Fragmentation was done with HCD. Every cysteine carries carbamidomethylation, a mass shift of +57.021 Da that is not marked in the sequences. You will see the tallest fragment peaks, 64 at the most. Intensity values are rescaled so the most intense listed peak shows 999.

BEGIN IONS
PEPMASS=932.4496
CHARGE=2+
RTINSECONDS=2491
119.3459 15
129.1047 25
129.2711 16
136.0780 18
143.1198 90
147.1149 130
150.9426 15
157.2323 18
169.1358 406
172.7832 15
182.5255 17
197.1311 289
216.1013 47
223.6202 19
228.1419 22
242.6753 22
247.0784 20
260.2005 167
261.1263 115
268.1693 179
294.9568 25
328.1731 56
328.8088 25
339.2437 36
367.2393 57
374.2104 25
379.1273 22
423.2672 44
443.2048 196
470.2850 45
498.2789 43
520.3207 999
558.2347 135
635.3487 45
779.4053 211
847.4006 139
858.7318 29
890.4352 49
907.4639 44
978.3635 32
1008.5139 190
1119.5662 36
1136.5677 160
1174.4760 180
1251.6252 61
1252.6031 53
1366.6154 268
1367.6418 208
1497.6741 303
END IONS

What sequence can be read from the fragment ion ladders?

The uncharged mass of the precursor at m/z 932.4496 (2+) is 1862.885 Da.

Starting from water plus a proton (19.018), the y series reads from the C-terminus:
y1 147.1149: +128.0971 = K
y2 260.2005: +113.0856 = L/I
y3 423.2672: +163.0667 = Y
y4 520.3207: +97.0535 = P
y5 635.3487: +115.0280 = D
y7 779.4053: +144.0566 = a gap that may be G + S (this step gives no order)
y8 907.4639: +128.0586 = Q
y9 1008.5139: +101.0500 = T
y10 1136.5677: +128.0538 = Q
y? 1497.6741: +361.1064 = residues left unassigned
What remains between the final y ion and the whole peptide (MH+)? 366.22 = residues left unassigned

b series (read from the N-terminus; start 1.007, a proton):
b? 268.1693: +267.1620 = residues left unassigned
b? 367.2393: +99.0700 = V
b? 498.2789: +131.0396 = M

Across the two ladders, b 498.2789 to the complement of y 1136.5677: 230.05 = possibly D + D

From these steps alone: [267.1620 Da]VM[230.05 Da]QTQ[144.0566 Da]DPYLK. Each L may be isoleucine.

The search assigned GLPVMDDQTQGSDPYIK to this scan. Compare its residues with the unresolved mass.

GLP weighs 267.158, for the gap of 267.1620.
DD weighs 230.054, for the gap of 230.05.
GS weighs 144.053, for the gap of 144.0566.
Total: 1862.872 Da calculated, 1862.885 Da from the precursor.

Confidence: confident, 99%
What each peak is: y1-H2O (129.10) | imm. Y (136.08) | a2 (143.12) | y1 (147.11) | PV-CO internal (169.14) | PV internal (197.13) | MD internal (247.08) | y2 (260.20) | PY internal (261.13) | b3 (268.17) | PVM internal (328.17) | a4 (339.24) | b4 (367.24) | PYI internal (374.21) | y3 (423.27) | PVMD internal (443.20) | a5 (470.29) | b5 (498.28) | y4 (520.32) | PVMDD internal (558.23) | y5 (635.35) | y7 (779.41) | y15 2+ (847.40) | y8-NH3 (890.44) | y8 (907.46) | y9 (1008.51) | y10 (1136.57) | y13 (1497.67)